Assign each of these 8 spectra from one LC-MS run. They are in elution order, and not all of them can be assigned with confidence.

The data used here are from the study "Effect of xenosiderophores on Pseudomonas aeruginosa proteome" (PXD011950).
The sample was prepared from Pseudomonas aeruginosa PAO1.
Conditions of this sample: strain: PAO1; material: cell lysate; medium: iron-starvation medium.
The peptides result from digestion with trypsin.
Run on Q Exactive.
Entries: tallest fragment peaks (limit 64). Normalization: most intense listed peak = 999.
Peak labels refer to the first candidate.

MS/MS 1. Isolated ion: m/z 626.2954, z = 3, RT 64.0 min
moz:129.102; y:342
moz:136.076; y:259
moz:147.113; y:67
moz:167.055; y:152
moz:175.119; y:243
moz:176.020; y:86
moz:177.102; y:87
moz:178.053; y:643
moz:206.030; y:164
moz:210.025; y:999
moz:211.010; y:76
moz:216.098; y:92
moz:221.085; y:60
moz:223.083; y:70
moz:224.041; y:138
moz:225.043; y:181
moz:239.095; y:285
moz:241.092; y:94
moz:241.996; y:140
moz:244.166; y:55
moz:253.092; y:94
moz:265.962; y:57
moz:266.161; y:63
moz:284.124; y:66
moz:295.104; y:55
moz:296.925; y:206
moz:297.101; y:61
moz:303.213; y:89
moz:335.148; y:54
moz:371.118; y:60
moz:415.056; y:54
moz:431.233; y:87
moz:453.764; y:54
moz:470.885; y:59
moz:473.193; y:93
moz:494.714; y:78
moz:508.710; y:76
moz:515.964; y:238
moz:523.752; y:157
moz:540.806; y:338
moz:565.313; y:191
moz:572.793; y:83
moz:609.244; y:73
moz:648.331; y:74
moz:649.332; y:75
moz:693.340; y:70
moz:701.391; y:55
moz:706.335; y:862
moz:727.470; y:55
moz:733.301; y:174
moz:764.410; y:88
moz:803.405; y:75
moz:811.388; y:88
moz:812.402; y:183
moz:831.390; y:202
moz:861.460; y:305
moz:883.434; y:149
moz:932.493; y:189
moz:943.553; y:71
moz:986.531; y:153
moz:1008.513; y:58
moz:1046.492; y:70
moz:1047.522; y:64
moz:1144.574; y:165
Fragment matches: [(175.119, "y1"), (565.313, "y5"), (764.410, "y7"), (861.460, "y8"), (431.233, "y8(2+)"), (932.493, "y9"), (1047.522, "y10"), (1144.574, "y11"), (572.793, "y11(2+)"), (831.390, "y15(2+)"), (216.098, "b2"), (733.301, "b6"), (473.193, "b8(2+)"), (508.710, "b9(2+)"), (335.148, "b3-H2O"), (284.124, "internal PDA")]
Suggested sequence: SQHDQHPDAPAQAFATR (0.99)

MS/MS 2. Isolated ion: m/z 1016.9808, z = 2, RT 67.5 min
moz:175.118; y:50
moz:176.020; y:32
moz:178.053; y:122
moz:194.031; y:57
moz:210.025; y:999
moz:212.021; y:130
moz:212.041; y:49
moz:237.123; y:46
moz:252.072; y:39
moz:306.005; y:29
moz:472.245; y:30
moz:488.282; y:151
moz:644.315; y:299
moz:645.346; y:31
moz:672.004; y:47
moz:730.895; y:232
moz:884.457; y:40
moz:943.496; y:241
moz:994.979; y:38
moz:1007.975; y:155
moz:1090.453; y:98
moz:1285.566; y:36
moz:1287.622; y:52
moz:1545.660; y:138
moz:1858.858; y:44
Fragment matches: [(175.118, "y1"), (488.282, "y4"), (943.496, "y8"), (1287.622, "y12"), (644.315, "y12(2+)"), (1090.453, "b12"), (1545.660, "b16"), (1858.858, "b19"), (1007.975, "parent-H2O(2+)")]
Suggested sequence: SGTGTNLDTGADSPRDALER (0.60); or another sequence or form (0.40)

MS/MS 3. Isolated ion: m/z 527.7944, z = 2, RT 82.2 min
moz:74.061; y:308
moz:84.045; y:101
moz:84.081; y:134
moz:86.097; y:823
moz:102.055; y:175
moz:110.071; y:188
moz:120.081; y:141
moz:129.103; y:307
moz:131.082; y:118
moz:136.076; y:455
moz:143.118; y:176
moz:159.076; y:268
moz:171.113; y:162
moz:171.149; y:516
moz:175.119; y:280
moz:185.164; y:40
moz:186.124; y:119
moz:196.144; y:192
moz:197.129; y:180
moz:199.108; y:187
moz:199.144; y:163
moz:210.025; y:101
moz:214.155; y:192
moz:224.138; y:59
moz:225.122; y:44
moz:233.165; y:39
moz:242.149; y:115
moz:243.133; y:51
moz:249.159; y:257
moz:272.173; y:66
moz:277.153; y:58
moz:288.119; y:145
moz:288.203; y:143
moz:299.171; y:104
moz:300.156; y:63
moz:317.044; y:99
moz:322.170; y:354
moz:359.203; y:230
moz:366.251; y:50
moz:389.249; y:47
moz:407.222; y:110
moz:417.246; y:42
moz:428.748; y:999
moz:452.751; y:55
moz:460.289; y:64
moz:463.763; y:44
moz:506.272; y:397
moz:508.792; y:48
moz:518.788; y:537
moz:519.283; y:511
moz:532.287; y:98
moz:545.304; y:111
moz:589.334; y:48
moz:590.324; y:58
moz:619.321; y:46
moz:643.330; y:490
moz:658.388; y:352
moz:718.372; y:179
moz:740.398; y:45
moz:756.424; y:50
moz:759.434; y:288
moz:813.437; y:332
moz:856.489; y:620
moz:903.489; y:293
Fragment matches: [(175.119, "y1"), (272.173, "y2"), (359.203, "y3"), (506.272, "y4"), (643.330, "y5"), (322.170, "y5(2+)"), (813.437, "y7"), (407.222, "y7(2+)"), (463.763, "y8(2+)"), (242.149, "b2"), (299.171, "b3"), (224.138, "b2-H2O"), (225.122, "b2-NH3"), (532.287, "b5-NH3"), (214.155, "a2"), (518.788, "parent-H2O(2+)"), (519.283, "parent-NH3(2+)"), (84.045, "Q-NH3 immonium"), (86.097, "L/I immonium"), (110.071, "H immonium"), (120.081, "F immonium")]
Suggested sequence: QLGIHFSPR (0.99)
Likely interfering peptide: TGELYIGKEEATLR, 3+, precursor 527.28. Ions: b2 159.076, b3 288.119, y2 288.203, y3 389.249, y4 460.289, y5 589.334, y6 718.372, y8 903.489

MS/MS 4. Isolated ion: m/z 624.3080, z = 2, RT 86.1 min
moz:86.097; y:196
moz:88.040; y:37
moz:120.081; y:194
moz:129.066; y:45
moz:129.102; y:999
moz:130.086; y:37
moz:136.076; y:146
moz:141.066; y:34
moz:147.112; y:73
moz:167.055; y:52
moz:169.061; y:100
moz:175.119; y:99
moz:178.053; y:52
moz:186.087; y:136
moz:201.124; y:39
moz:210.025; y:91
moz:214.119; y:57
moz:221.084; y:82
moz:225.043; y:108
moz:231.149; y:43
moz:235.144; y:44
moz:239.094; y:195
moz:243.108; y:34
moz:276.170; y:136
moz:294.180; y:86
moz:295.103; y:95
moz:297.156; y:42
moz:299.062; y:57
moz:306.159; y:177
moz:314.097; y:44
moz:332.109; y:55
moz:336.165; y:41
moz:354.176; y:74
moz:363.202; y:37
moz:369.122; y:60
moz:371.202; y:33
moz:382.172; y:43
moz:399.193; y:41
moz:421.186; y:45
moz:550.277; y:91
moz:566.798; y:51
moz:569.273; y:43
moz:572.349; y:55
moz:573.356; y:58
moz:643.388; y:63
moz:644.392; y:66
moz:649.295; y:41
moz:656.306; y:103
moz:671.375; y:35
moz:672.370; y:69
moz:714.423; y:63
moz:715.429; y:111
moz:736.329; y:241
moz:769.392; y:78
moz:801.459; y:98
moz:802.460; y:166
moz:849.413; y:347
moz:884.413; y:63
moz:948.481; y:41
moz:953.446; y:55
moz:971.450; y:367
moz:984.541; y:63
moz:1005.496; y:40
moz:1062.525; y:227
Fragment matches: [(175.119, "y1"), (306.159, "y2"), (421.186, "y3"), (649.295, "y5"), (736.329, "y6"), (849.413, "y7"), (948.481, "y8"), (1005.496, "y9"), (1062.525, "y10"), (186.087, "b2"), (243.108, "b3"), (169.061, "b2-NH3"), (382.172, "b5-NH3"), (214.119, "internal GGV"), (86.097, "L/I immonium"), (88.040, "D immonium")]
Suggested sequence: GQGGVISLDDMR (0.99)

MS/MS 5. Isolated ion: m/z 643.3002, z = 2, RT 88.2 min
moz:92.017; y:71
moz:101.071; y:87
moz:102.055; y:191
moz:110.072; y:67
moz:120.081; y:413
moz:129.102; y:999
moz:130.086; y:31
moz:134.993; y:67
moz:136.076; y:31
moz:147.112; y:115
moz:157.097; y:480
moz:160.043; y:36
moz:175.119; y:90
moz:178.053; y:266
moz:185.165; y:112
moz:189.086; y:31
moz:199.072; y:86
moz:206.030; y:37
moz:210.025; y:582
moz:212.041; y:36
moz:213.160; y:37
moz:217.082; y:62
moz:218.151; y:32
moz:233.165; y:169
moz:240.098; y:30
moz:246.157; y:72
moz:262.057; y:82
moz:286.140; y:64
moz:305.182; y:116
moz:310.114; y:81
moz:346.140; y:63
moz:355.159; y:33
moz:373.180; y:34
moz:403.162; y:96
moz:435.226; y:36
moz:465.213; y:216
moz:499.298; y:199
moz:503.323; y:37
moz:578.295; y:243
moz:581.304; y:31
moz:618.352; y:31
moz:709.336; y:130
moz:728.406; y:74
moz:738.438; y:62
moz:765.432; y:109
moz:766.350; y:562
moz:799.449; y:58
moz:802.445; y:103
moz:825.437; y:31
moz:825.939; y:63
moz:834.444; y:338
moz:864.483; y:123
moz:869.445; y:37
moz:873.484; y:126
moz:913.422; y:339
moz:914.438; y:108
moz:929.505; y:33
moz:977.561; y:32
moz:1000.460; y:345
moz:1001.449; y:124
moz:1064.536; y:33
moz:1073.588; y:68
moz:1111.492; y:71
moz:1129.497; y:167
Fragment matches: [(147.112, "y1"), (218.151, "y2"), (305.182, "y3"), (465.213, "y4"), (578.295, "y5"), (709.336, "y6"), (766.350, "y7"), (913.422, "y8"), (1000.460, "y9"), (1129.497, "y10"), (157.097, "b2"), (286.140, "b3"), (130.086, "y1-NH3"), (1111.492, "y10-H2O"), (355.159, "b4-H2O"), (129.102, "a2"), (189.086, "internal ES-CO"), (199.072, "internal ES-H2O"), (217.082, "internal ES"), (102.055, "E immonium"), (120.081, "F immonium")]
Suggested sequence: GVESFGMLC(+57.02)SAK (0.99)

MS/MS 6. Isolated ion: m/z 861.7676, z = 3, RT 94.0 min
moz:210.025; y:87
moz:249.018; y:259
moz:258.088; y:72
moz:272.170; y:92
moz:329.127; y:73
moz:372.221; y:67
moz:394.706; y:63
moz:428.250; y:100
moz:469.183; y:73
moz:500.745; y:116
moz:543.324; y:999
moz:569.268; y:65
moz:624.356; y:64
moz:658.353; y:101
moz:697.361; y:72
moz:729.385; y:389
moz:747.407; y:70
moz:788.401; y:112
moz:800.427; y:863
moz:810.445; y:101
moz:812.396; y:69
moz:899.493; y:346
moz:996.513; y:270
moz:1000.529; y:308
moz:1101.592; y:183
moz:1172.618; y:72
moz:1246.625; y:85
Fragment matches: [(543.324, "y5"), (272.170, "y5(2+)"), (658.353, "y6"), (729.385, "y7"), (800.427, "y8"), (899.493, "y9"), (1000.529, "y10"), (1101.592, "y11"), (1172.618, "y12"), (428.250, "b4"), (810.445, "b7"), (996.513, "b9"), (258.088, "internal PC(+57.02)"), (329.127, "internal PC(+57.02)A"), (569.268, "internal PVWGE")]
Suggested sequence: LAKDPVWGEPC(+57.02)ASATTVAADPTAVR (0.90)

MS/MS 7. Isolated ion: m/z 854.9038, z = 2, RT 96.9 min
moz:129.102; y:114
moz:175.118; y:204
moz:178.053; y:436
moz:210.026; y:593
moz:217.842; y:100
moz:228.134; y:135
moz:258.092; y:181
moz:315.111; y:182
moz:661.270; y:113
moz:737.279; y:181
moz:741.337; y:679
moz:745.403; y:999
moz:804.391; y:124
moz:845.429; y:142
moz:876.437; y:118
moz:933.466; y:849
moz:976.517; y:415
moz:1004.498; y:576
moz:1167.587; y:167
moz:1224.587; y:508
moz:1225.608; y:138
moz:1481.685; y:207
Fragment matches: [(175.118, "y1"), (745.403, "y6"), (876.437, "y7"), (933.466, "y8"), (1004.498, "y9"), (1224.587, "y11"), (1481.685, "y13"), (741.337, "y13(2+)"), (228.134, "b2"), (258.092, "internal PC(+57.02)"), (315.111, "internal PC(+57.02)G")]
Suggested sequence: INPC(+57.02)GYAGMPMTQLR (0.99)

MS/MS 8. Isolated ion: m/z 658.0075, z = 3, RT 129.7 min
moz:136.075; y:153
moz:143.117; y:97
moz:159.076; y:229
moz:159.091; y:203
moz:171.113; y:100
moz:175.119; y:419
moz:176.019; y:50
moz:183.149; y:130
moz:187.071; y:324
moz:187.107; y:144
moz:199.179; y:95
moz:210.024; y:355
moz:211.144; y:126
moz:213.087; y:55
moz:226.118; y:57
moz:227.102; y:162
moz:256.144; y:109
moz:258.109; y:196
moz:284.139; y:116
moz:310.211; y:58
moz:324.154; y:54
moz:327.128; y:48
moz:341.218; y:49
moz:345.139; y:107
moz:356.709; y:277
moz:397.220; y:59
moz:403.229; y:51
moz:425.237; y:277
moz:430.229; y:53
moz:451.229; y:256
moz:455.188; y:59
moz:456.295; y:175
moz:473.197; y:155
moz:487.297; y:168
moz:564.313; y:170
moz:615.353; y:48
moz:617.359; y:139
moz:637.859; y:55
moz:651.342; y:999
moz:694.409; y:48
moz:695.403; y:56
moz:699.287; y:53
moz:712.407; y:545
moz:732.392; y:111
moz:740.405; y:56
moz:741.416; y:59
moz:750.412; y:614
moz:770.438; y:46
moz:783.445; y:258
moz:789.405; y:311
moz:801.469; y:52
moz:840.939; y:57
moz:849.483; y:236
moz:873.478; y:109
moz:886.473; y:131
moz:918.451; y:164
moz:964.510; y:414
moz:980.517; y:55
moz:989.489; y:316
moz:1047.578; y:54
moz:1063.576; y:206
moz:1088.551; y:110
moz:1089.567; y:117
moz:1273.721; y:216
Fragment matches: [(175.119, "y1"), (451.229, "y3"), (226.118, "y3(2+)"), (564.313, "y4"), (651.342, "y5"), (750.412, "y6"), (849.483, "y7"), (964.510, "y8"), (1063.576, "y9"), (1273.721, "y11"), (187.071, "b2"), (258.109, "b3"), (345.139, "b4"), (473.197, "b5"), (699.287, "b7"), (327.128, "b4-H2O"), (455.188, "b5-H2O"), (159.076, "a2"), (183.149, "internal PL-CO"), (187.107, "internal VS"), (211.144, "internal PL"), (227.102, "internal PE"), (310.211, "internal PLV"), (324.154, "internal PEP"), (425.237, "internal PLVD")]
Suggested sequence: DAASQPEPLVDVVSLFER (0.99)
Likely interfering peptide: ASASLVIAGLVAEGDTLIDR, 3+, precursor 657.70. Ions: y3 403.229, b5 430.229, y5 617.359, b9 770.438, y7 789.405, y8 918.451, y9 989.489, y10 1088.551